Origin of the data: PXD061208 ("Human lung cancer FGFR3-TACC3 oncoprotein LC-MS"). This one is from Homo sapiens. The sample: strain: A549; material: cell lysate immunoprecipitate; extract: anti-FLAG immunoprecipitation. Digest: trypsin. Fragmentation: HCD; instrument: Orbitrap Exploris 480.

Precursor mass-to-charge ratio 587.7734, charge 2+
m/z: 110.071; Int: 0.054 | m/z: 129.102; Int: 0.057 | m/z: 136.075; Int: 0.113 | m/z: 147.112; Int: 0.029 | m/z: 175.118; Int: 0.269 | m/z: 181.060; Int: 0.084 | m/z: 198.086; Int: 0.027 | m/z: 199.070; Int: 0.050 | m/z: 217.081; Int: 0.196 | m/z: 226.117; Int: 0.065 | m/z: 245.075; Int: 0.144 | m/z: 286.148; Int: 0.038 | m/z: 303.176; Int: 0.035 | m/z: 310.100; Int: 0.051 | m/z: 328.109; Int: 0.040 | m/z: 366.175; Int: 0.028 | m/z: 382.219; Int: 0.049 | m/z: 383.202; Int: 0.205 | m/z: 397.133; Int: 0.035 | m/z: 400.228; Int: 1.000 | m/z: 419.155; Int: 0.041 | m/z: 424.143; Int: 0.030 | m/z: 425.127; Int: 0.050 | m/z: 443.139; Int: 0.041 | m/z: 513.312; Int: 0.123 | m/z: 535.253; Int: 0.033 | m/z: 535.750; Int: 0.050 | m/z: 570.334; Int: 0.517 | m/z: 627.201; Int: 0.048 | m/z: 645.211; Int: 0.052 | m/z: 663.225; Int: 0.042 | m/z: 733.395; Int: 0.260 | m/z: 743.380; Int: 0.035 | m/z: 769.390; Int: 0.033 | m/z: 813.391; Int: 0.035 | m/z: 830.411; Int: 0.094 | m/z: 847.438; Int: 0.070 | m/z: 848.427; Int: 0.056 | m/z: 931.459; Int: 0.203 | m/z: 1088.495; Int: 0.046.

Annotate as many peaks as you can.
175.118 y1 +R
303.176 y2 +Q
400.228 y3 +P
513.312 y4 +I
570.334 y5 +G
733.395 y6 +Y
847.438 y7 +N
245.075 b2 +DE
328.109 b3 +T[-18.0106]
286.148 y2-NH3
382.219 y3-H2O
383.202 y3-NH3
830.411 y7-NH3
310.100 b3-H2O
424.143 b4-H2O
425.127 b4-NH3
645.211 b6-NH3
217.081 a2
198.086 int. T[-18.0106]N
226.117 int. PQ
136.075 immonium Y

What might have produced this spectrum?
DET[-18.0106]NYGIPQR
Match confidence: strong

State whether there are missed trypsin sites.
Missed sites: 0.

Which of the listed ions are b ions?
b2 and b3.

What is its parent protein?
Small ribosomal subunit protein RACK1 (RACK1, P63244), residues 48 to 57.

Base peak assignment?
The peak at m/z 400.228 is y3: the last 3 residues (PQR), charge 1+.